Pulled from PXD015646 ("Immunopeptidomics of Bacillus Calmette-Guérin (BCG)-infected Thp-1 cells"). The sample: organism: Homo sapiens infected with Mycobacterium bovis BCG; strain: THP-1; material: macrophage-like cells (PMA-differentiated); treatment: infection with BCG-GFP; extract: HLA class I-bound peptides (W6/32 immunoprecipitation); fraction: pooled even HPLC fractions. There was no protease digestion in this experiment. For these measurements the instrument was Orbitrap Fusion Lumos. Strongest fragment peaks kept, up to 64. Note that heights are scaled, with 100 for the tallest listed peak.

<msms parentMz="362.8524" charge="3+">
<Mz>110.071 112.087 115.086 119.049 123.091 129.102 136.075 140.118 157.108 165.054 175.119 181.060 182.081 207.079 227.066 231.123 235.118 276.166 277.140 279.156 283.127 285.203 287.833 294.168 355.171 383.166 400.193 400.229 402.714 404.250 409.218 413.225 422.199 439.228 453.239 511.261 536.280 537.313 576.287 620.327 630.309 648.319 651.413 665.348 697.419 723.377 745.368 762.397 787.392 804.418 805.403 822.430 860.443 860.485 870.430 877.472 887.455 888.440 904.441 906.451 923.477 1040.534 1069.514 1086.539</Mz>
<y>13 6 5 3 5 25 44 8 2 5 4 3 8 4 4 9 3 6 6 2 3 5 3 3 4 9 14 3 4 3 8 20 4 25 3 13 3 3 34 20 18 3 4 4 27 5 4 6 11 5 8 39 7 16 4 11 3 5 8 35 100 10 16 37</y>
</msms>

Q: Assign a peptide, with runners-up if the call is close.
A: (pyro)-QDRKHRTY (near certain)

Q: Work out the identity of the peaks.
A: 182.08 [y1] | 283.13 [y2] | 439.23 [y3] | 576.29 [y4] | 860.49 [y6] | 227.07 [b2] | 383.17 [b3] | 511.26 [b4] | 648.32 [b5] | 804.42 [b6] | 402.71 [b6++] | 453.24 [b7++] | 422.20 [y3-NH3] | 630.31 [b5-H2O] | 787.39 [b6-NH3] | 887.46 [b7-H2O] | 888.44 [b7-NH3] | 355.17 [a3] | 620.33 [a5] | 1086.54 [precursor] | 400.23 [internal-DRK] | 110.07 [imm(H)] | 112.09 [imm(R-NH3)] | 136.08 [imm(Y)]

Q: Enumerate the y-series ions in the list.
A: y1, y2, y3, y4 and y6.